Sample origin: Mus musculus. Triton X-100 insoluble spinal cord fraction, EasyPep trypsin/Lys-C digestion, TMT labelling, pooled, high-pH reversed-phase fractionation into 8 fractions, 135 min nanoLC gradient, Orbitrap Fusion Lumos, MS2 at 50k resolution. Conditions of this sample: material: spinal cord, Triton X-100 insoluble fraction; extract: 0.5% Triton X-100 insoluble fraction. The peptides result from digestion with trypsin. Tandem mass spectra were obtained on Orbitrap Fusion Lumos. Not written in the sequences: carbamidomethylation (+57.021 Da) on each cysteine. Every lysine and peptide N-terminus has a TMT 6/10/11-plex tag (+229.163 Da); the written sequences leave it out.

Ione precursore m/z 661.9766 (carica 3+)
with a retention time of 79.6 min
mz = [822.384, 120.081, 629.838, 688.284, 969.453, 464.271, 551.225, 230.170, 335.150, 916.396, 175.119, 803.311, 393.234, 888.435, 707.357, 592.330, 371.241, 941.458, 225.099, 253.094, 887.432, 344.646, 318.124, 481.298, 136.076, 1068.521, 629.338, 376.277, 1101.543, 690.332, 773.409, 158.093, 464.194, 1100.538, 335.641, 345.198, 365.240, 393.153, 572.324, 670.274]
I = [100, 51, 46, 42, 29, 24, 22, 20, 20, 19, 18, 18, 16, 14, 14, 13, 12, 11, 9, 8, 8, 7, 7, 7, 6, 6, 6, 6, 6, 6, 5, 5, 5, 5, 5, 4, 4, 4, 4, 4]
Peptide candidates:
- YAQDDFVLDHSECR	confident
Chemical formula: C82[13C]4H127N22[15N]O29S | Monoisotopic mass: 1982.8995 Da | Precursor error: +4.2 ppm | From protein: Serine/threonine-protein kinase DCLK2 (Dclk2, Q6PGN3) | Observed mass: 1982.908 Da
Marked peaks:
| m/z | ion |
|---|---|
| 822.384 | b5 |
| 120.081 | imm. F |
| 688.284 | y5 |
| 969.453 | b6 |
| 464.271 | b2 |
| 551.225 | y4 |
| 230.170 | cleaved tag |
| 335.150 | y2 |
| 916.396 | y7 |
| 175.119 | y1 |
| 803.311 | y6 |
| 393.234 | b1 |
| 707.357 | b4 |
| 592.330 | b3 |
| 941.458 | a6 |
| 225.099 | int(HS) |
| 253.094 | int(DH) |
| 344.646 | y5^2+ |
| 318.124 | y2-NH3 |
| 136.076 | imm. Y |
| 1068.521 | b7 |
| 690.332 | b4-NH3 |
| 158.093 | y1-NH3 |
| 464.194 | y3 |
| 335.641 | y5-H2O^2+ |
| 365.240 | a1 |
| 393.153 | y6-H2O^2+ |
| 670.274 | y5-H2O |